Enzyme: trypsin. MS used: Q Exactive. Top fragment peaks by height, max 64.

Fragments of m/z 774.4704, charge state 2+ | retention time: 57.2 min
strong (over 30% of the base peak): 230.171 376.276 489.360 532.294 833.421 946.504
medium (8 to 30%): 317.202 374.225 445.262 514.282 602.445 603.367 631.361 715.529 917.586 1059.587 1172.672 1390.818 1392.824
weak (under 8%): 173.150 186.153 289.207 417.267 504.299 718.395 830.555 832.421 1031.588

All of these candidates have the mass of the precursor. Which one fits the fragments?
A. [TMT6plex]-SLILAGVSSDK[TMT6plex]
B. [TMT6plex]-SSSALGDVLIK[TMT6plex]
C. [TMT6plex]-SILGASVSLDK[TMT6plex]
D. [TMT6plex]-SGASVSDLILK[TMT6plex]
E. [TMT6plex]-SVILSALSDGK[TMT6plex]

[TMT6plex]-SGASVSDLILK[TMT6plex], listed as D.

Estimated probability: 99%
Labelled peaks:
230.171 tag ion
289.207 a1
317.202 b1
374.225 b2
376.276 y1
417.267 a3
445.262 b3
489.360 y2
504.299 a4
514.282 b4-H2O
532.294 b4
602.445 y3
603.367 a5
631.361 b5
715.529 y4
718.395 b6
830.555 y5
833.421 b7
917.586 y6
946.504 b8
1031.588 a9
1059.587 b9
1172.672 b10